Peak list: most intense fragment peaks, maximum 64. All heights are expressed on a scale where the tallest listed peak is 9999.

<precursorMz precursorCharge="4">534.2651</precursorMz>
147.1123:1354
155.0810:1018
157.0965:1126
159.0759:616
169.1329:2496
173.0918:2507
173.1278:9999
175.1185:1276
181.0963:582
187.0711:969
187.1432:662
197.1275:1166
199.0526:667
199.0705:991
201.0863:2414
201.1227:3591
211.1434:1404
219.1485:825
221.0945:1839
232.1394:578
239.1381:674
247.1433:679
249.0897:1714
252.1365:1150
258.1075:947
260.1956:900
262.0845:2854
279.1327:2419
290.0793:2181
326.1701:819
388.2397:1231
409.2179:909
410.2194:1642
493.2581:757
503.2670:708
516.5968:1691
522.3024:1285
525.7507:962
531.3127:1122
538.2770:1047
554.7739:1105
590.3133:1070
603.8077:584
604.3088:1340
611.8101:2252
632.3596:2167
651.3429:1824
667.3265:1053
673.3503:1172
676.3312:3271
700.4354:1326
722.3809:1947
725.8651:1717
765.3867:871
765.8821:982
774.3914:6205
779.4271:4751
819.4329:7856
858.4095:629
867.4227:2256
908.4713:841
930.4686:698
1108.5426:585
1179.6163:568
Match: SLAEGEPVEFSIKEDDRGR
Confidence: 0.99
Modifications: none
Mass error: -1.2 ppm
Matched intensity: 39%
Backbone bonds with an ion: 11 of 18
Protein: CSD domain-containing protein (PHATRDRAFT_12737, B7G0Q6)
Species: Phaeodactylum tricornutum
Neutral mass: 2133.031 Da
Residues the ladder does not order: S1-L2, A3-E4, G5-E6, S11-D15
Identified fragments:
175.1185  y1+
232.1394  y2+
388.2397  y3+
503.2670  y4+
252.1365  y4++
538.2770  y9++
611.8101  y10++
676.3312  y11++
725.8651  y12++
774.3914  y13++
516.5968  y13+++
867.4227  y15++
201.1227  b2+
858.4095  y7-NH3+
667.3265  y11-H2O++
765.8821  y13-NH3++
173.1278  a2+
258.1075  AEG internal
326.1701  EPV internal
673.3503  PVEFSI internal
Apparently also in the isolation window: C[+57.0215]EFTGDVLK, 2+, precursor 534.76. Ions: y1+ 147.1123, y2+ 260.1956, b2+ 290.0793, y5+ 531.3127, y6+ 632.3596, y7+ 779.4271, y8+ 908.4713

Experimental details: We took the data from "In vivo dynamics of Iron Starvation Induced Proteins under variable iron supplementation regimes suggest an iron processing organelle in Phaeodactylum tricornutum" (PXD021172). The sample was taken from Phaeodactylum tricornutum. Recorded for this sample: material: cells. The digest was prepared with trypsin. Analysis was carried out on Q Exactive Plus.